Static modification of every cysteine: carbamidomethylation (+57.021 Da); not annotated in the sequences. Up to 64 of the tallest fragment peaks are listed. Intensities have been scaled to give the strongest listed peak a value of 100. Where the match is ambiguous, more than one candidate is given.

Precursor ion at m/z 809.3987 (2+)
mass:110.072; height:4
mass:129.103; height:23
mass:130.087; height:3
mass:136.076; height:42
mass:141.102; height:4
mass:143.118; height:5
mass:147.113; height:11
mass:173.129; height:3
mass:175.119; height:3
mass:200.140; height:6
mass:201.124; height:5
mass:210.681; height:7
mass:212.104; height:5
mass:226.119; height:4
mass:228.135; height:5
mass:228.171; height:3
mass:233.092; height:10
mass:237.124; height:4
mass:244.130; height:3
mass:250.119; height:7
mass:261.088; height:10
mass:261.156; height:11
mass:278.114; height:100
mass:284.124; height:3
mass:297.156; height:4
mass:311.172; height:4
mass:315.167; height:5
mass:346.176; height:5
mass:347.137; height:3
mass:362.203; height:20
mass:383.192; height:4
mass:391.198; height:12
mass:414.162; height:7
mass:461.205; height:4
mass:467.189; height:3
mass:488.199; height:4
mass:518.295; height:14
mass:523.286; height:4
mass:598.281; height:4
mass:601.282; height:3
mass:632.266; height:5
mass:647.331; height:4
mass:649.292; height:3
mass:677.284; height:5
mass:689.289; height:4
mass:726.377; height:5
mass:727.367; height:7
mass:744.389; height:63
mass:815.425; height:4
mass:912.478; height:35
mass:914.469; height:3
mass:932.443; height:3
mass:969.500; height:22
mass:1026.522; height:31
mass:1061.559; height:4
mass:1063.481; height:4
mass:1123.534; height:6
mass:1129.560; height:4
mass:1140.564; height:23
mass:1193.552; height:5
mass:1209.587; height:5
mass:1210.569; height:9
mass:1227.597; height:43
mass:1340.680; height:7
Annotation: 147.11: y1 +K, 261.16: y2 +N, 362.20: y3 +T, 518.30: y5 +GV, 647.33: y6 +E, 744.39: y7 +P, 815.43: y8 +A, 912.48: y9 +P, 969.50: y10 +G, 1026.52: y11 +G, 1140.56: y12 +N, 1227.60: y13 +S, 1340.68: y14 +I, 278.11: b2 +YN, 391.20: b3 +I, 649.29: b6 +SNG, 129.10: y1-H2O, 130.09: y1-NH3, 244.13: y2-NH3, 726.38: y7-H2O, 727.37: y7-NH3, 1123.53: y12-NH3, 1209.59: y13-H2O, 1210.57: y13-NH3, 261.09: b2-NH3, 461.21: b4-NH3, 632.27: b6-NH3, 689.29: b7-NH3, 250.12: a2, 173.13: int IS-CO, 200.14: int NI-CO, 201.12: int IS, 212.10: int GGP, 226.12: int GPA, 228.14: int NI, 284.12: int PEG, 297.16: int NIS-H2O, 315.17: int NIS, 383.19: int PEGV, 598.28: int PEGVTN, 136.08: imm. Y
Leading candidate: YNISNGGPAPEGVTNK (confidence 0.99)
Monoisotopic mass: 1616.7794 Da | Precursor error: +2.1 ppm | Bonds covered: 13 of 15 | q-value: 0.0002 | Protein: phosphoglucomutase (alpha-D-glucose-1,6-bisphosphate-dependent) (LOC116307973, A0A6P8J8R7) | Order not shown by the fragments: Y1-N2, G12-V13

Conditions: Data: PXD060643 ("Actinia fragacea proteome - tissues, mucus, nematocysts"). The specimen is from Actinia fragacea. Proteome survey of the sea anemone Actinia fragacea, comparing the venomous nematocyst extract with four tissues (acrorhagi, tentacles, mesenteric filaments, column) and mucus secretion. Nematocysts were isolated from pooled tentacles of specimen batches, and tissues and mucus were dissected from three specimens, to catalogue toxins, antimicrobial peptides and other bioactive proteins. The peptides come from proteins digested with trypsin. MS2 spectra: HCD, acquired on Q Exactive HF.